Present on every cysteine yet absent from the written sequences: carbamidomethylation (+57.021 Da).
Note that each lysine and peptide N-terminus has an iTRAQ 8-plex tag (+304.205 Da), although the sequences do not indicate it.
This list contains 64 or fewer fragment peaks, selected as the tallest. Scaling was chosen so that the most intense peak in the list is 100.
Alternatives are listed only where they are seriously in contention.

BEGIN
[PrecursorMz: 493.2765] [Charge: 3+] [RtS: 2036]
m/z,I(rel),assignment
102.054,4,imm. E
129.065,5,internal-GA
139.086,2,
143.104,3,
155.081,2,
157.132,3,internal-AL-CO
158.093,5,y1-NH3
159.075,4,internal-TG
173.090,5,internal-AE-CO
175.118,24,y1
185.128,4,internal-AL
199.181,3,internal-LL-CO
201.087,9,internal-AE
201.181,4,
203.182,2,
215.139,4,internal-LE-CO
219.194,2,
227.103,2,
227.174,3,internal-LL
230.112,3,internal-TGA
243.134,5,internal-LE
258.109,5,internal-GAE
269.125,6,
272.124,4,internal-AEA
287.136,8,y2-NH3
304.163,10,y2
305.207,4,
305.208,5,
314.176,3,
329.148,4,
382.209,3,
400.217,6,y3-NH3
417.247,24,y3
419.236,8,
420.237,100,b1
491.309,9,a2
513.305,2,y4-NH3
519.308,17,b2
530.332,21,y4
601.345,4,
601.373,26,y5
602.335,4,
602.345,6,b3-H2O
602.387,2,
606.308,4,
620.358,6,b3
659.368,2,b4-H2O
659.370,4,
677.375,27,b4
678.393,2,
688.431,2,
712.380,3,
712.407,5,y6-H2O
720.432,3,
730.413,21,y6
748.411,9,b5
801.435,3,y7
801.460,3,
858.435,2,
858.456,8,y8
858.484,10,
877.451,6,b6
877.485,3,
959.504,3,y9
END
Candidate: DVTGAEALLER (confidence 99%)
PTMs: only the fixed ones | Formula: C56[13C]7H108N17[15N]O22 | Precursor error: -1.0 ppm | Intensity explained: 81% | Bond coverage: 10 of 10 | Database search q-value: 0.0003 | Organism: Felis catus

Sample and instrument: Taxonomy: Felis catus. Digestion was done with trypsin. Mass spectrometer: TripleTOF 5600.